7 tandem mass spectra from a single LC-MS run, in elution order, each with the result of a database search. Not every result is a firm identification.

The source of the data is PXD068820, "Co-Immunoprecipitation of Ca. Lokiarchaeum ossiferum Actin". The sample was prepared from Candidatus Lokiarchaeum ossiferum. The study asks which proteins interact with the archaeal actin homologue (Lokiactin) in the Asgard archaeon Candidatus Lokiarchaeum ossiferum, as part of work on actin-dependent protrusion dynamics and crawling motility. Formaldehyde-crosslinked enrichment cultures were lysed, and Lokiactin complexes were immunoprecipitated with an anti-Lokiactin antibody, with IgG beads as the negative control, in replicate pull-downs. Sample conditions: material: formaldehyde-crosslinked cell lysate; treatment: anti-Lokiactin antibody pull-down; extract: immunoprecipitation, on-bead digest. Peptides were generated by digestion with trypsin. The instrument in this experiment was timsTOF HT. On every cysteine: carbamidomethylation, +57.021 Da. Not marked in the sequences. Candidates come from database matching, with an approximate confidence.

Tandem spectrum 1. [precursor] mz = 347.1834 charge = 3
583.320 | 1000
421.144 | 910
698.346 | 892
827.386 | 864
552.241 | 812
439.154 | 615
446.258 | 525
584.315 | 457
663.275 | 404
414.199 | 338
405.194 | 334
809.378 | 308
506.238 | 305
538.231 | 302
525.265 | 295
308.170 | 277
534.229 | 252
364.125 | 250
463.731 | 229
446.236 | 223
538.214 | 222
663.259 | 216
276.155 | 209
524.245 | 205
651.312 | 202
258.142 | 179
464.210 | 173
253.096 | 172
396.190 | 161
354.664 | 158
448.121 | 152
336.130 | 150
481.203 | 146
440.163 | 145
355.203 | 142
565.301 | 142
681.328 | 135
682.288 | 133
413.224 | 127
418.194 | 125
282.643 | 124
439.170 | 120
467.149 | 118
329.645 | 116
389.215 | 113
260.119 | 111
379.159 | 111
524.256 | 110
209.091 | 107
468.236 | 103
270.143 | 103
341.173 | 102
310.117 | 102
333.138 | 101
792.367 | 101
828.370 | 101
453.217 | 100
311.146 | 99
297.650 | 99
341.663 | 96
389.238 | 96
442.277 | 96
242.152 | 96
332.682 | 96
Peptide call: LVEDHGIEK
Posterior probability: 0.99
Monoisotopic mass: 1038.5346 Da
Bonds covered: 7 of 8
Taxon: Candidatus Lokiarchaeum
Order not fixed by the main ion series: E8-K9
Peak annotations:
583.320 | 1000 [y5]
421.144 | 910 [none]
698.346 | 892 [y6]
827.386 | 864 [y7]
552.241 | 812 [none]
439.154 | 615 [int EDHG]
446.258 | 525 [y4]
584.315 | 457 [none]
663.275 | 404 [none]
414.199 | 338 [y7++]
405.194 | 334 [y7-H2O++]
809.378 | 308 [y7-H2O]
506.238 | 305 [none]
538.231 | 302 [none]
525.265 | 295 [none]
308.170 | 277 [int HGI]
534.229 | 252 [none]
364.125 | 250 [none]
463.731 | 229 [y8++]
446.236 | 223 [none]
538.214 | 222 [none]
663.259 | 216 [none]
276.155 | 209 [y2]
524.245 | 205 [none]
651.312 | 202 [b6]
258.142 | 179 [y2-H2O]
464.210 | 173 [none]
253.096 | 172 [none]
396.190 | 161 [none]
354.664 | 158 [none]
448.121 | 152 [none]
336.130 | 150 [none]
481.203 | 146 [int VEDH]
440.163 | 145 [none]
355.203 | 142 [none]
565.301 | 142 [y5-H2O]
681.328 | 135 [y6-NH3]
682.288 | 133 [none]
413.224 | 127 [none]
418.194 | 125 [none]
282.643 | 124 [none]
439.170 | 120 [none]
467.149 | 118 [none]
329.645 | 116 [none]
389.215 | 113 [none]
260.119 | 111 [none]
379.159 | 111 [none]
524.256 | 110 [none]
209.091 | 107 [none]
468.236 | 103 [none]
270.143 | 103 [none]
341.173 | 102 [none]
310.117 | 102 [int DHG]
333.138 | 101 [none]
792.367 | 101 [none]
828.370 | 101 [none]
453.217 | 100 [none]
311.146 | 99 [none]
297.650 | 99 [b5++]
341.663 | 96 [none]
389.238 | 96 [y3]
442.277 | 96 [none]
242.152 | 96 [none]
332.682 | 96 [none]

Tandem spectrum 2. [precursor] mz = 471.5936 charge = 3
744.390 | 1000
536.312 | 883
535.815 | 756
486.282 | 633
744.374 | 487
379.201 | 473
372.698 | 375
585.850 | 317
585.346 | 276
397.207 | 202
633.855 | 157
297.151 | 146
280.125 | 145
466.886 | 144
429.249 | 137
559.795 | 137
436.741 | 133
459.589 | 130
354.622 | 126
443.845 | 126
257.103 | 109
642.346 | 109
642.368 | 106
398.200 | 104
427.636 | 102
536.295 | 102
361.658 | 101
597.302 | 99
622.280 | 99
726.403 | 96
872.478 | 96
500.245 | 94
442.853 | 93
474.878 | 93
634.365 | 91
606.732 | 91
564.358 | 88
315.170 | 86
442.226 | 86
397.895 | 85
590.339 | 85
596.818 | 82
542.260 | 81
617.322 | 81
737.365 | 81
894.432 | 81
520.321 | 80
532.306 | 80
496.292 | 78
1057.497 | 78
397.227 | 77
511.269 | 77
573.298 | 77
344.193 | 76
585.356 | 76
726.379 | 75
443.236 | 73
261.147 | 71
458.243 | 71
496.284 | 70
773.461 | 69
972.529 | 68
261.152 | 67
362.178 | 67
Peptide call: ENVVVKPDGLTGGK
Posterior probability: 0.99
Monoisotopic mass: 1411.7671 Da
Bonds covered: 8 of 13
Taxon: Candidatus Lokiarchaeum
Order not fixed by the main ion series: P7-D8, G9-T11, G12-K14
Peak annotations:
744.390 | 1000 [y8]
536.312 | 883 [y11++ M+1]
535.815 | 756 [y11++]
486.282 | 633 [y10++]
744.374 | 487 [none]
379.201 | 473 [none]
372.698 | 375 [y8++]
585.850 | 317 [y12++ M+1]
585.346 | 276 [y12++]
397.207 | 202 [none]
633.855 | 157 [y13-NH3++]
297.151 | 146 [none]
280.125 | 145 [none]
466.886 | 144 [none]
429.249 | 137 [none]
559.795 | 137 [none]
436.741 | 133 [y9++]
459.589 | 130 [none]
354.622 | 126 [none]
443.845 | 126 [none]
257.103 | 109 [none]
642.346 | 109 [none]
642.368 | 106 [y13++]
398.200 | 104 [int KPDG]
427.636 | 102 [none]
536.295 | 102 [none]
361.658 | 101 [none]
597.302 | 99 [none]
622.280 | 99 [none]
726.403 | 96 [none]
872.478 | 96 [y9]
500.245 | 94 [none]
442.853 | 93 [none]
474.878 | 93 [none]
634.365 | 91 [none]
606.732 | 91 [none]
564.358 | 88 [none]
315.170 | 86 [a3]
442.226 | 86 [b4]
397.895 | 85 [none]
590.339 | 85 [none]
596.818 | 82 [b12-NH3++]
542.260 | 81 [none]
617.322 | 81 [none]
737.365 | 81 [none]
894.432 | 81 [none]
520.321 | 80 [none]
532.306 | 80 [y6]
496.292 | 78 [none]
1057.497 | 78 [none]
397.227 | 77 [none]
511.269 | 77 [none]
573.298 | 77 [none]
344.193 | 76 [y4-H2O]
585.356 | 76 [none]
726.379 | 75 [y8-H2O]
443.236 | 73 [none]
261.147 | 71 [none]
458.243 | 71 [none]
496.284 | 70 [none]
773.461 | 69 [none]
972.529 | 68 [none]
261.152 | 67 [y3]
362.178 | 67 [none]

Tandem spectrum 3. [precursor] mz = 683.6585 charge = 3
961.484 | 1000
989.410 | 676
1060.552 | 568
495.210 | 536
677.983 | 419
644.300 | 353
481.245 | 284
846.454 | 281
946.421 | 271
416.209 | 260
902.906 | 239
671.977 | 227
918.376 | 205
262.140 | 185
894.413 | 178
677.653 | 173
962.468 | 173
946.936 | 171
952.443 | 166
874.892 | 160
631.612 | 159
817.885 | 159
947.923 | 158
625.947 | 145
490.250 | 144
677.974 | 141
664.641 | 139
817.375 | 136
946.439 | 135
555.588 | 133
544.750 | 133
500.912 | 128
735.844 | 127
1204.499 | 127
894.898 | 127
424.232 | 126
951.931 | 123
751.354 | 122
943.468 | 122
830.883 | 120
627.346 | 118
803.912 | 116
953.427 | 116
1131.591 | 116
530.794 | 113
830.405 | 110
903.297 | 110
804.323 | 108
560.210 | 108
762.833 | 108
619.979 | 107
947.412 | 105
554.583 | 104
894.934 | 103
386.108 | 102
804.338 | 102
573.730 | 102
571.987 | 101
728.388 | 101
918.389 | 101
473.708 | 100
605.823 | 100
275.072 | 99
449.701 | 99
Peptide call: RVCPMCNAVDIKDVEDK
Posterior probability: 0.99
Monoisotopic mass: 2047.9489 Da
Bonds covered: 11 of 16
Taxon: Candidatus Lokiarchaeum
Order not fixed by the main ion series: V2-C3, P4-M5, I11-D13, V14-E15
Peak annotations:
961.484 | 1000 [y8]
989.410 | 676 [b8]
1060.552 | 568 [y9]
495.210 | 536 [b8++]
677.983 | 419 [parent-NH3+++]
644.300 | 353 [b5]
481.245 | 284 [y8++]
846.454 | 281 [y7]
946.421 | 271 [none]
416.209 | 260 [b3]
902.906 | 239 [none]
671.977 | 227 [none]
918.376 | 205 [b7]
262.140 | 185 [y2]
894.413 | 178 [b15++]
677.653 | 173 [parent-H2O+++]
962.468 | 173 [none]
946.936 | 171 [y16++]
952.443 | 166 [none]
874.892 | 160 [none]
631.612 | 159 [none]
817.885 | 159 [none]
947.923 | 158 [none]
625.947 | 145 [none]
490.250 | 144 [y4]
677.974 | 141 [none]
664.641 | 139 [none]
817.375 | 136 [y14++]
946.439 | 135 [none]
555.588 | 133 [none]
544.750 | 133 [b9++]
500.912 | 128 [none]
735.844 | 127 [none]
1204.499 | 127 [none]
894.898 | 127 [none]
424.232 | 126 [none]
951.931 | 123 [b16++]
751.354 | 122 [none]
943.468 | 122 [y8-H2O]
830.883 | 120 [none]
627.346 | 118 [none]
803.912 | 116 [none]
953.427 | 116 [none]
1131.591 | 116 [y10]
530.794 | 113 [none]
830.405 | 110 [none]
903.297 | 110 [none]
804.323 | 108 [none]
560.210 | 108 [none]
762.833 | 108 [none]
619.979 | 107 [none]
947.412 | 105 [none]
554.583 | 104 [none]
894.934 | 103 [none]
386.108 | 102 [none]
804.338 | 102 [b6]
573.730 | 102 [none]
571.987 | 101 [none]
728.388 | 101 [none]
918.389 | 101 [none]
473.708 | 100 [none]
605.823 | 100 [none]
275.072 | 99 [none]
449.701 | 99 [none]

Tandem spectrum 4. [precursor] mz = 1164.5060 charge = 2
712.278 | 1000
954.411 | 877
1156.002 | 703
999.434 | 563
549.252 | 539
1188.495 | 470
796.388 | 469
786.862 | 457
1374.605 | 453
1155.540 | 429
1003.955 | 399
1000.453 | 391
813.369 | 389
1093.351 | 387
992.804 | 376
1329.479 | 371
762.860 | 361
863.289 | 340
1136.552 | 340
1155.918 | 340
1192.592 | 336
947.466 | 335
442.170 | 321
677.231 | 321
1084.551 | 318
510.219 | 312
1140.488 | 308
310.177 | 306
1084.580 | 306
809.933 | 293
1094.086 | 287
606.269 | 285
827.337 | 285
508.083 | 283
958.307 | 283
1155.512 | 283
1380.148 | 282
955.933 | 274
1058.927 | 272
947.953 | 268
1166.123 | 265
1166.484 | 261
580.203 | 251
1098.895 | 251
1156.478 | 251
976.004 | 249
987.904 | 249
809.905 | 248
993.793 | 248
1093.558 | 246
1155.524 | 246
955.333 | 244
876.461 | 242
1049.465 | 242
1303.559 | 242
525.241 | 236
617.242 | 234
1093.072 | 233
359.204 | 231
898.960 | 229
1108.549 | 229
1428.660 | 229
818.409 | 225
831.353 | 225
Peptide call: SSGTESYLEWYDNDGNSLYK
Posterior probability: 0.90
Monoisotopic mass: 2326.9866 Da
Bonds covered: 6 of 19
Taxon: Candidatus Lokiarchaeum
Order not fixed by the main ion series: S1-Y7, L8-E9, D12-N13, D14-L18, Y19-K20
Peak annotations:
712.278 | 1000 [b7]
954.411 | 877 [b9]
1156.002 | 703 [parent-NH3++]
999.434 | 563 [none]
549.252 | 539 [none]
1188.495 | 470 [none]
796.388 | 469 [y7]
786.862 | 457 [none]
1374.605 | 453 [y11]
1155.540 | 429 [none]
1003.955 | 399 [none]
1000.453 | 391 [none]
813.369 | 389 [none]
1093.351 | 387 [none]
992.804 | 376 [none]
1329.479 | 371 [none]
762.860 | 361 [none]
863.289 | 340 [none]
1136.552 | 340 [none]
1155.918 | 340 [none]
1192.592 | 336 [none]
947.466 | 335 [none]
442.170 | 321 [none]
677.231 | 321 [none]
1084.551 | 318 [none]
510.219 | 312 [none]
1140.488 | 308 [b10]
310.177 | 306 [y2]
1084.580 | 306 [none]
809.933 | 293 [none]
1094.086 | 287 [none]
606.269 | 285 [none]
827.337 | 285 [none]
508.083 | 283 [none]
958.307 | 283 [none]
1155.512 | 283 [parent-H2O++]
1380.148 | 282 [none]
955.933 | 274 [none]
1058.927 | 272 [none]
947.953 | 268 [none]
1166.123 | 265 [none]
1166.484 | 261 [none]
580.203 | 251 [none]
1098.895 | 251 [none]
1156.478 | 251 [none]
976.004 | 249 [none]
987.904 | 249 [none]
809.905 | 248 [none]
993.793 | 248 [none]
1093.558 | 246 [none]
1155.524 | 246 [none]
955.333 | 244 [none]
876.461 | 242 [none]
1049.465 | 242 [none]
1303.559 | 242 [b11]
525.241 | 236 [none]
617.242 | 234 [none]
1093.072 | 233 [none]
359.204 | 231 [none]
898.960 | 229 [none]
1108.549 | 229 [none]
1428.660 | 229 [none]
818.409 | 225 [none]
831.353 | 225 [none]

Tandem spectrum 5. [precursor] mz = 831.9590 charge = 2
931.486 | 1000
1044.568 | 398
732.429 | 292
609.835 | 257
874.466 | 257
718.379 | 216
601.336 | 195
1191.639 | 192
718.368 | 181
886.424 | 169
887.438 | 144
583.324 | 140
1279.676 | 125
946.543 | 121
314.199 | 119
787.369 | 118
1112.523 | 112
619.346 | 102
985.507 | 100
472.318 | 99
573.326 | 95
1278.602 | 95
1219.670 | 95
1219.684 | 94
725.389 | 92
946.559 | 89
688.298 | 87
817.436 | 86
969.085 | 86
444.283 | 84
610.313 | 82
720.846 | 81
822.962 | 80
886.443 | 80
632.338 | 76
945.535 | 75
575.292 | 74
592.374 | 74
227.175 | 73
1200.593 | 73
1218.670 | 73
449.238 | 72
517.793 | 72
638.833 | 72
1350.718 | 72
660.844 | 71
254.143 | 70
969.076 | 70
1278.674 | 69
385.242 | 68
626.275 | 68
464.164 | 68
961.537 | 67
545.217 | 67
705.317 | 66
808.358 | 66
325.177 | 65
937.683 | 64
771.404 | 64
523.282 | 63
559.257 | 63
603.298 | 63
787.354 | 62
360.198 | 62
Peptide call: TLVASFIGGVSVNEAAK
Posterior probability: 0.90
Monoisotopic mass: 1661.8988 Da
Bonds covered: 7 of 16
Taxon: Candidatus Lokiarchaeum
Order not fixed by the main ion series: T1-A4, S11-K17
Peak annotations:
931.486 | 1000 [y10]
1044.568 | 398 [y11]
732.429 | 292 [b7]
609.835 | 257 [none]
874.466 | 257 [y9]
718.379 | 216 [none]
601.336 | 195 [b6-H2O]
1191.639 | 192 [y12]
718.368 | 181 [y7]
886.424 | 169 [none]
887.438 | 144 [none]
583.324 | 140 [none]
1279.676 | 125 [none]
946.543 | 121 [none]
314.199 | 119 [none]
787.369 | 118 [none]
1112.523 | 112 [none]
619.346 | 102 [b6]
985.507 | 100 [none]
472.318 | 99 [none]
573.326 | 95 [none]
1278.602 | 95 [none]
1219.670 | 95 [none]
1219.684 | 94 [none]
725.389 | 92 [none]
946.559 | 89 [none]
688.298 | 87 [none]
817.436 | 86 [y8]
969.085 | 86 [none]
444.283 | 84 [none]
610.313 | 82 [none]
720.846 | 81 [none]
822.962 | 80 [parent-H2O++]
886.443 | 80 [none]
632.338 | 76 [none]
945.535 | 75 [b10]
575.292 | 74 [none]
592.374 | 74 [none]
227.175 | 73 [none]
1200.593 | 73 [none]
1218.670 | 73 [none]
449.238 | 72 [none]
517.793 | 72 [none]
638.833 | 72 [none]
1350.718 | 72 [none]
660.844 | 71 [none]
254.143 | 70 [none]
969.076 | 70 [none]
1278.674 | 69 [y13]
385.242 | 68 [b4]
626.275 | 68 [none]
464.164 | 68 [none]
961.537 | 67 [none]
545.217 | 67 [none]
705.317 | 66 [none]
808.358 | 66 [none]
325.177 | 65 [none]
937.683 | 64 [none]
771.404 | 64 [none]
523.282 | 63 [none]
559.257 | 63 [none]
603.298 | 63 [none]
787.354 | 62 [none]
360.198 | 62 [none]

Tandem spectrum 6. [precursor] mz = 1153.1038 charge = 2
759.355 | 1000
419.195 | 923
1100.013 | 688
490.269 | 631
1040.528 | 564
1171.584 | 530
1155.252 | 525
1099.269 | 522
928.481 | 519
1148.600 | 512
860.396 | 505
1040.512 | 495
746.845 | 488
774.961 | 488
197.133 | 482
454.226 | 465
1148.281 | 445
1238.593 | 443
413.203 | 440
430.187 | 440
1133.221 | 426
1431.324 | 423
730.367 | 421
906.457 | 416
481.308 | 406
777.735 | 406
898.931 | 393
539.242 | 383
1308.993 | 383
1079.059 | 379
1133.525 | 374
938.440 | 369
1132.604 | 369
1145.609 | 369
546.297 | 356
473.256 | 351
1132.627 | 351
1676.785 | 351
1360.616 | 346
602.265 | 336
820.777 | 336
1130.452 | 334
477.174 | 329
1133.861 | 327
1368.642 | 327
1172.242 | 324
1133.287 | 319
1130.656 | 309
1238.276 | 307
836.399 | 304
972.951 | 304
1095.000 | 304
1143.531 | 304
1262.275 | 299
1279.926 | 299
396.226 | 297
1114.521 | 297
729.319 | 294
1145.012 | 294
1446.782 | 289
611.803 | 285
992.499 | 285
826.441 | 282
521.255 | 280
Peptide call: unknown

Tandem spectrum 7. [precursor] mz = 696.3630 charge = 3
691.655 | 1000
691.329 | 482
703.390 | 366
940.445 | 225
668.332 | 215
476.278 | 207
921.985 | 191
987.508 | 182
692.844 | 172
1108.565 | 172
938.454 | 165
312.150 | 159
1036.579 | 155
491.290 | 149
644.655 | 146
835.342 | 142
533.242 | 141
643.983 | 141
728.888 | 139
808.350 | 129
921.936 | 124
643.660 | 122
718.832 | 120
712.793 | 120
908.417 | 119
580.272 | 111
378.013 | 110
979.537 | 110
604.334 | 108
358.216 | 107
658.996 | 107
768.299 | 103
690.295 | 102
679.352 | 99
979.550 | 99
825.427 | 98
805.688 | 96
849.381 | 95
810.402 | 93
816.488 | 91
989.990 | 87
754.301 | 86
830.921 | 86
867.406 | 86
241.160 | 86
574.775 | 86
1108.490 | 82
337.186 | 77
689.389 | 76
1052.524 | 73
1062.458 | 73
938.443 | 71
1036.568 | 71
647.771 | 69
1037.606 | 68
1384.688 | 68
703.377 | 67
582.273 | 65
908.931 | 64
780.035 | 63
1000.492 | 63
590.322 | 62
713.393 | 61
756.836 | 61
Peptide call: IMLAGHADEIGYLVQSIEK
Posterior probability: 0.99
Monoisotopic mass: 2086.0769 Da
Bonds covered: 10 of 18
Taxon: Candidatus Lokiarchaeum
Order not fixed by the main ion series: A4-E9, S16-K19
Peak annotations:
691.655 | 1000 [none]
691.329 | 482 [none]
703.390 | 366 [y6]
940.445 | 225 [none]
668.332 | 215 [none]
476.278 | 207 [y4]
921.985 | 191 [y17++]
987.508 | 182 [y18++]
692.844 | 172 [b13++]
1108.565 | 172 [b11]
938.454 | 165 [none]
312.150 | 159 [none]
1036.579 | 155 [none]
491.290 | 149 [none]
644.655 | 146 [none]
835.342 | 142 [none]
533.242 | 141 [none]
643.983 | 141 [none]
728.888 | 139 [none]
808.350 | 129 [none]
921.936 | 124 [none]
643.660 | 122 [none]
718.832 | 120 [none]
712.793 | 120 [none]
908.417 | 119 [none]
580.272 | 111 [none]
378.013 | 110 [none]
979.537 | 110 [none]
604.334 | 108 [y5]
358.216 | 107 [b3]
658.996 | 107 [none]
768.299 | 103 [none]
690.295 | 102 [none]
679.352 | 99 [none]
979.550 | 99 [y8]
825.427 | 98 [none]
805.688 | 96 [none]
849.381 | 95 [none]
810.402 | 93 [none]
816.488 | 91 [y7]
989.990 | 87 [none]
754.301 | 86 [none]
830.921 | 86 [none]
867.406 | 86 [none]
241.160 | 86 [none]
574.775 | 86 [none]
1108.490 | 82 [none]
337.186 | 77 [none]
689.389 | 76 [none]
1052.524 | 73 [none]
1062.458 | 73 [none]
938.443 | 71 [b9]
1036.568 | 71 [y9]
647.771 | 69 [none]
1037.606 | 68 [none]
1384.688 | 68 [b13]
703.377 | 67 [none]
582.273 | 65 [none]
908.931 | 64 [none]
780.035 | 63 [none]
1000.492 | 63 [none]
590.322 | 62 [none]
713.393 | 61 [none]
756.836 | 61 [none]